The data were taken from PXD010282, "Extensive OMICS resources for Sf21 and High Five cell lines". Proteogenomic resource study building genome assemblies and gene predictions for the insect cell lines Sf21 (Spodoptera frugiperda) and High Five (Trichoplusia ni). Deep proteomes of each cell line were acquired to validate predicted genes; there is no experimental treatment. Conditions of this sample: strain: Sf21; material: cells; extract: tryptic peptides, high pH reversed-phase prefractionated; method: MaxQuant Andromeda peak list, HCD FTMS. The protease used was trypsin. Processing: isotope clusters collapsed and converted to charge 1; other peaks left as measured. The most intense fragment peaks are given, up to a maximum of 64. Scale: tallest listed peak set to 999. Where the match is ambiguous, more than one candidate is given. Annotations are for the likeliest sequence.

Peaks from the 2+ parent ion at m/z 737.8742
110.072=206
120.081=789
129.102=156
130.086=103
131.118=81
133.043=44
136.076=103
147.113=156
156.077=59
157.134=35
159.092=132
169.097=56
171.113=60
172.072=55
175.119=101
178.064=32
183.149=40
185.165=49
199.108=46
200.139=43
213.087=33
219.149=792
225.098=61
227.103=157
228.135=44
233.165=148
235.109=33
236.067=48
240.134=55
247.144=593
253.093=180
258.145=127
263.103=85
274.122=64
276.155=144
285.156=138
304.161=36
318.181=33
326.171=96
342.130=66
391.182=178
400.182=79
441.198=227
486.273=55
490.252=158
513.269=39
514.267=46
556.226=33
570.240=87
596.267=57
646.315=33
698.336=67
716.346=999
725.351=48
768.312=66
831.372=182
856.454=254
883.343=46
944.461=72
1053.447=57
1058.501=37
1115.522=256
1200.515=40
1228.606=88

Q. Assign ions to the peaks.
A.
147.11 y1 +K
276.16 y2 +E
391.18 y3 +D
490.25 y4 +V
716.35 y6 +PE
831.37 y7 +D
944.46 y8 +L
1058.50 y9 +N
1115.52 y10 +G
1228.61 y11 +I
247.14 b2 +VF
856.45 b8
129.10 y1-H2O
130.09 y1-NH3
258.15 y2-H2O
698.34 y6-H2O
514.27 b5-NH3
219.15 a2
171.11 internal-IG
172.07 internal-GN
199.11 internal-PE-CO
200.14 internal-NL-CO
213.09 internal-DP
227.10 internal-PE
228.14 internal-NL
285.16 internal-IGN
318.18 internal-FIG
326.17 internal-LDP
342.13 internal-DPE
400.18 internal-GNLD
441.20 internal-DPEV
570.24 internal-PEVDE
120.08 immonium F

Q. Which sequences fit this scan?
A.
* VFIGNLDPEVDEK: 0.99

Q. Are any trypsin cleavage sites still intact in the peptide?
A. No, none.